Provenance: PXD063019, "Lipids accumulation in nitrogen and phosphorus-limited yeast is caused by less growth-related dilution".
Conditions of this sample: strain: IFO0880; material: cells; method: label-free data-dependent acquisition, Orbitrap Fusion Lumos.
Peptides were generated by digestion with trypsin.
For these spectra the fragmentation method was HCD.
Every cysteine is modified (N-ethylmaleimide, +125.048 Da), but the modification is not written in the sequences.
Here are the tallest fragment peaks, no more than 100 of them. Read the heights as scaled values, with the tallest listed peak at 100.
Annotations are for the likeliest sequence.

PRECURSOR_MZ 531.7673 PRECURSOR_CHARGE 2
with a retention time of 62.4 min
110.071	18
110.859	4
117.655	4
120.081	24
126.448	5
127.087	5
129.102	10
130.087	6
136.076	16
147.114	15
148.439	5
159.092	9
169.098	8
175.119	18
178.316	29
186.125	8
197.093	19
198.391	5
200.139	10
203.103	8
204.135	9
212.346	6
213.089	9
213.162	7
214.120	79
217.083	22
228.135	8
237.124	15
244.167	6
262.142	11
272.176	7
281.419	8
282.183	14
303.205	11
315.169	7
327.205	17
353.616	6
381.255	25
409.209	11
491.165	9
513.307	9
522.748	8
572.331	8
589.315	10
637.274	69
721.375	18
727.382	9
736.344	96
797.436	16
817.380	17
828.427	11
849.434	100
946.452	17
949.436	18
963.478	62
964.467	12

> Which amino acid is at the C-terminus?
Lysine, K.

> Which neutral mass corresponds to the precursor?
1061.520 Da [(m/z − 1.00728) × 2].

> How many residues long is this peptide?
The peptide has 8 residues.

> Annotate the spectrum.
y1 +K 147.114, y2 +D 262.142, y3 +F 409.209, y4 +C 637.274, y5 +V 736.344, y6 +I 849.434, y7 +N 963.478, b2 +VN 214.120, b3 +I 327.205, y1-H2O 129.102, y1-NH3 130.087, y7-NH3 946.452, b2-NH3 197.093, a2 186.125, int. NI-CO 200.139, int. IV 213.162, int. NI 228.135, int. CFD 491.165, immonium F 120.081

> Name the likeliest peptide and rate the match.
VNIVCFDK [very high, 99%]

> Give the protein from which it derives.
Cation-transporting ATPase (AAT19DRAFT_16275, A0A2T0A679, Rhodotorula toruloides), residues 772 to 779 (other genes whose proteins hold it: 3).